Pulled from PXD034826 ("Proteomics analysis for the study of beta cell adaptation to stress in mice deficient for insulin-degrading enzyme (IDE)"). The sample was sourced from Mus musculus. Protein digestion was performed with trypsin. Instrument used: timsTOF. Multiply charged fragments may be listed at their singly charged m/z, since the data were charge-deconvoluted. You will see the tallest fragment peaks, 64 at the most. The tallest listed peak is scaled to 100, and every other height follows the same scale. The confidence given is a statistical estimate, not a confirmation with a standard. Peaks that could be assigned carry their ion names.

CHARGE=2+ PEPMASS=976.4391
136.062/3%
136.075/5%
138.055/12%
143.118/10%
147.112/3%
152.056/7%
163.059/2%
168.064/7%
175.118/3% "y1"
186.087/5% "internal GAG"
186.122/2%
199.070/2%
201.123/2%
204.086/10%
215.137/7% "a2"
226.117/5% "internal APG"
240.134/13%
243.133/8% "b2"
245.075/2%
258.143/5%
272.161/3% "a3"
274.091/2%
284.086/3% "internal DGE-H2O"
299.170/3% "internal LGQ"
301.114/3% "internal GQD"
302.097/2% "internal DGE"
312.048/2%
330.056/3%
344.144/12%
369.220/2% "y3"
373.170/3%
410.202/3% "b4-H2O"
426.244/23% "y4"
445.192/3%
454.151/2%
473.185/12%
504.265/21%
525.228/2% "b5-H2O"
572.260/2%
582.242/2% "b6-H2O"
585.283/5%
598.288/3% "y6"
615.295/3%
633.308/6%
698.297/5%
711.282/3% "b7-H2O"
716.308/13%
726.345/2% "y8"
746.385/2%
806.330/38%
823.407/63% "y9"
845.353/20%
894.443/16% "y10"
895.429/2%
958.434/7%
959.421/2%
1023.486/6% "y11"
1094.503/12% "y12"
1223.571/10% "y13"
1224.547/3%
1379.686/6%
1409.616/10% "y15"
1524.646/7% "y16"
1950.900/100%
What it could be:
1. ELGQDGEEAEAPGAGDGPPR (99%)
PTMs: none
Theoretical neutral mass: 1950.8555 Da
Explained intensity: 36%
Backbone bonds with an ion: 13 of 19
Precursor neutral mass: 1950.864 Da
Order not fixed by the main ion series: E1-L2, G3-Q4, G6-E7, G13-A14, G15-D16